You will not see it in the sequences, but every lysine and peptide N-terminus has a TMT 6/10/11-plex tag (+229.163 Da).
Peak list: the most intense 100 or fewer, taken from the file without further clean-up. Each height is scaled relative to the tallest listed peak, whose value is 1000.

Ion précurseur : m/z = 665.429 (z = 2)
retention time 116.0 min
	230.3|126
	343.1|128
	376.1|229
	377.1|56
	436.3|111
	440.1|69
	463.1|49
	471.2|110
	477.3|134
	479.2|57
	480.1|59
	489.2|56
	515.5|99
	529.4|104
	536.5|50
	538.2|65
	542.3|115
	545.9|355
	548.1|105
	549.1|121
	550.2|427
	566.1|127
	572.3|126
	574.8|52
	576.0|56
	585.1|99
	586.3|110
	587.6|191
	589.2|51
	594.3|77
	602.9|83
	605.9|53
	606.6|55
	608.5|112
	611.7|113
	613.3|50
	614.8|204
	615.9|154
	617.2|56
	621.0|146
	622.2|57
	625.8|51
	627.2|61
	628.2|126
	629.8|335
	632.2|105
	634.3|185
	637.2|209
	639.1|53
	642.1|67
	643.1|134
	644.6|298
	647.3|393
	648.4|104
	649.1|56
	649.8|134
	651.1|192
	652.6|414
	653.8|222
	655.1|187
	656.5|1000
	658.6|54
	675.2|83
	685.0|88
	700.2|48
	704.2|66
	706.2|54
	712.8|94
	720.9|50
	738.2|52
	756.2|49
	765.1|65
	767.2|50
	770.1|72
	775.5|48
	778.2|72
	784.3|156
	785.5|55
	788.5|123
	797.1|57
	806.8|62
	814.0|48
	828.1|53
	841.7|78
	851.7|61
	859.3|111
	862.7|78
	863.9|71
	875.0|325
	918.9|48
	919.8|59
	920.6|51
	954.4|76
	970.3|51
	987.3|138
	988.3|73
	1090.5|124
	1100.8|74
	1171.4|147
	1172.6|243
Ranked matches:
- LQALEGLK: 99%
Modified residues: only the fixed ones
Theoretical neutral mass: 1328.8433 Da
Explained intensity: 27%
Taxon: Homo sapiens
Peak identities: 656.5 [precursor-H2O²⁺], 545.9 [y3], 376.1 [y1], 637.2 [b4-H2O], 655.1 [b4], 784.3 [b5], 987.3 [y7], 343.1 [b1], 788.5 [y5], 542.3 [b3], 859.3 [y6], 471.2 [b2 or y2-H2O], 675.2 [y4], 954.4 [b7], 988.3 [y7+i], 377.1 [y1+i], 489.2 [y2], 785.5 [b5+i], 970.3 [y7-NH3], 767.2 [b5-NH3]

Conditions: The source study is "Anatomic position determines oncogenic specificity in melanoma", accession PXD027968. Sample origin: Homo sapiens. Experimental condition: strain: WM3918; material: melanoma cells; genotype: CRKL overexpression; extract: anti-V5 immunoprecipitation; multiplexed groups: V5-tagged CRKL bait (6 replicates) and untagged CRKL control (5 replicates). The protein sample was treated with trypsin for digestion. The instrument in this experiment was Orbitrap Fusion Lumos; ions were fragmented by CID. The fragment scans are low resolution (about ±0.5 m/z).